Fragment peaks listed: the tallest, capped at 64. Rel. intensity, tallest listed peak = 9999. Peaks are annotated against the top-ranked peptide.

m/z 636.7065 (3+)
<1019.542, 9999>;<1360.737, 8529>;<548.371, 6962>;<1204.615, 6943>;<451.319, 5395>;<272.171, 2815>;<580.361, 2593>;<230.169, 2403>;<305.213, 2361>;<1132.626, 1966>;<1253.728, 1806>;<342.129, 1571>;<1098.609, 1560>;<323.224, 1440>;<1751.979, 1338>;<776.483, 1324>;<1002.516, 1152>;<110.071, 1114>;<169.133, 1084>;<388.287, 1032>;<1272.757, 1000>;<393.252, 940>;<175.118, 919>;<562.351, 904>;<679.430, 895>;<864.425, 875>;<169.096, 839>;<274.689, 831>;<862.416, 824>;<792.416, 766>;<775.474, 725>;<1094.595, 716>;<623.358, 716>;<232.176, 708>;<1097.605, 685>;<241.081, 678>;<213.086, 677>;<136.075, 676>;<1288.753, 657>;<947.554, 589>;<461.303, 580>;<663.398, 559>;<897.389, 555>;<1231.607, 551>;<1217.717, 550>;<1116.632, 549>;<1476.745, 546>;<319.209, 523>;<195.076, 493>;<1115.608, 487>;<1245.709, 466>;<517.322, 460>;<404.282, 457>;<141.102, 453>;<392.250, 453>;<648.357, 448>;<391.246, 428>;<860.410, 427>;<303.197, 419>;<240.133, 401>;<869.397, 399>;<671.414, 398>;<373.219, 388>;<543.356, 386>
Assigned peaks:
451.319: y1+ +K[+304.2071]
548.371: y2+ +P
274.689: y2++
663.398: y3+ +D
776.483: y4+ +L
775.474: b4+
1019.542: b6+ +ED
1132.626: b7+ +L
1245.709: b8+ +L
623.358: b8++
1360.737: b9+ +D
543.356: b2-NH3+
671.414: b3-NH3+
1002.516: b6-NH3+
1115.608: b7-NH3+
1217.717: a8+
213.086: int. DP
305.213: intact tag
Rank 1: [+304.2071]-RVQSEDLLDPK[+304.2071] - very high, 99%
Modifications: a TMTpro tag on the N-terminus and a TMTpro tag on K11
Elemental formula: C71[13C]14H144N18[15N]4O26
Mass error: +0.2 ppm
Share of listed intensity explained: 48%
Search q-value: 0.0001
Species: Mus musculus

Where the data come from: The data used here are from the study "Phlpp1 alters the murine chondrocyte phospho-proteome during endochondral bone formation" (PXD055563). Organism(s): Mus musculus. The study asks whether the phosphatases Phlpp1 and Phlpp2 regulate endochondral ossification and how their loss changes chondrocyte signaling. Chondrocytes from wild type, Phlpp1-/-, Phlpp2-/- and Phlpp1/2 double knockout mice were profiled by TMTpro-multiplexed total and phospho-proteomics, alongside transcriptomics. Recorded for this sample: material: chondrocytes; extract: total protein (unenriched); fraction: 11. Protein digestion was performed with trypsin. What were the spectra measured on? Orbitrap Fusion Lumos.